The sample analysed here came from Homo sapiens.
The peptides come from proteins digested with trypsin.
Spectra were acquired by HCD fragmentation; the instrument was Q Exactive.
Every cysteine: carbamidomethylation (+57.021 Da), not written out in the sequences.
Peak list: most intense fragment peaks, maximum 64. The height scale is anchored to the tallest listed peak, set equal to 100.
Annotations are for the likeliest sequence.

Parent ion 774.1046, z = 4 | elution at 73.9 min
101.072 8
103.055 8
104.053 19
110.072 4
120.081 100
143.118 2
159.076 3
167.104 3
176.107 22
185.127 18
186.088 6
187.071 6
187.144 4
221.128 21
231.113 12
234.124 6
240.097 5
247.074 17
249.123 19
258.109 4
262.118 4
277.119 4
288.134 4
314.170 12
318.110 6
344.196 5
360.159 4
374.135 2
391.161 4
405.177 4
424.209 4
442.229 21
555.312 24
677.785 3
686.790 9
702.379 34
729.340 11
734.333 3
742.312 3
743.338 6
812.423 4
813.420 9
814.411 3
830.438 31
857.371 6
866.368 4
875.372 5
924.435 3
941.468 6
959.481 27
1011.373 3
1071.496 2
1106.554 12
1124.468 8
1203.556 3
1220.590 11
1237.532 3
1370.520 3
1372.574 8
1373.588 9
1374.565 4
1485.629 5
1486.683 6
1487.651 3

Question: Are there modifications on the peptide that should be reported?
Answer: The answer is yes: a heavy SILAC label on R26.

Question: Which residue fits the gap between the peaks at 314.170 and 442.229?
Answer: Delta = 128.059; match: glutamine (Q) (residue mass 128.059).

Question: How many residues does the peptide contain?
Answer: 26 residues in total.

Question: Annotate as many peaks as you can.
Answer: 185.127 [y1], 314.170 [y2], 442.229 [y3], 555.312 [y4], 702.379 [y5], 830.438 [y6], 959.481 [y7], 1106.554 [y8], 1220.590 [y9], 249.123 [b2], 875.372 [b7], 1071.496 [b9], 1372.574 [b12], 686.790 [b12²⁺], 743.338 [b13²⁺], 866.368 [b15²⁺], 812.423 [y6-H2O], 813.420 [y6-NH3], 941.468 [y7-H2O], 1203.556 [y9-NH3], 231.113 [b2-H2O], 344.196 [b3-H2O], 677.785 [b12-H2O²⁺], 734.333 [b13-H2O²⁺], 221.128 [a2], 159.076 [int. DA-CO], 186.088 [int. AN], 187.071 [int. DA], 234.124 [int. NF-CO], 240.097 [int. EQ-H2O], 247.074 [int. MD], 258.109 [int. EQ], 262.118 [int. NF], 277.119 [int. FE], 318.110 [int. MDA], 360.159 [int. IMD], 391.161 [int. NFE], 405.177 [int. FEQ], 101.072 [immonium Q], 104.053 [immonium M], 110.072 [immonium H], 120.081 [immonium F], 1373.588 [b12 13C]

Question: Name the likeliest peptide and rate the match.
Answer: FTLDCTHPVEDGIMDAANFEQFLQER(+10.01)
How sure: confident, 99%

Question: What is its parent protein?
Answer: Large ribosomal subunit protein eL22 (RPL22, P35268), residues 21 to 46.

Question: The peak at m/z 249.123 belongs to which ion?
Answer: m/z 249.123 is identified as b2, representing the first 2 residues (FT), charge 1+.

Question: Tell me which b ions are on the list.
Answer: b2, b7, b9, b12, b13 and b15.